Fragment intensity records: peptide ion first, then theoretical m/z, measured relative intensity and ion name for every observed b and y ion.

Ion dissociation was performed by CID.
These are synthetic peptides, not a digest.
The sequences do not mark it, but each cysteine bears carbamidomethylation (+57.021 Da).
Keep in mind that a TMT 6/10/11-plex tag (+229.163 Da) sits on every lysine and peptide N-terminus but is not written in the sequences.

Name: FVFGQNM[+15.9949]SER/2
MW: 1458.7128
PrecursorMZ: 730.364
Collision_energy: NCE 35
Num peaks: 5
377.239 500 b1
476.307 999 b2
623.375 500 b3
984.420 500 y8
1285.608 500 b9

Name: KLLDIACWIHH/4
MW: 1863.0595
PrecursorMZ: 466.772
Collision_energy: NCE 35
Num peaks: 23
156.077 80 y1
203.614 10 y3++
251.448 50 y5+++
275.127 130 y6+++
293.136 60 y2
294.218 50 b1++
296.653 60 y4++
350.760 80 b2++
376.668 160 y5++
388.859 20 y9+++
406.220 220 y3
407.302 160 b3++
412.187 120 y6++
521.357 999 b5++
556.876 749 b6++
570.337 210 b10+++
592.299 470 y4
636.891 639 b7++
700.512 10 b2
729.931 130 b8++
752.330 340 y5
786.473 60 b9++
823.367 40 y6

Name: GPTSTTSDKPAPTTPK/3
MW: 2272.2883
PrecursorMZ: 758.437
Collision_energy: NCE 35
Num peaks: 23
287.192 10 b1
376.276 20 y1
473.328 180 y2
572.324 10 b4
574.376 40 y3
649.416 999 y8++
667.372 320 b9++
673.372 10 b5
706.929 20 y9++
715.898 40 b10++
751.417 60 b11++
772.477 150 y5
774.419 10 b6
800.969 10 y11++
843.514 30 y6
850.467 30 b13++
851.493 40 y12++
895.009 10 y13++
900.991 40 b14++
940.567 120 y7
976.478 490 b8
994.059 50 y15++
1297.824 10 y8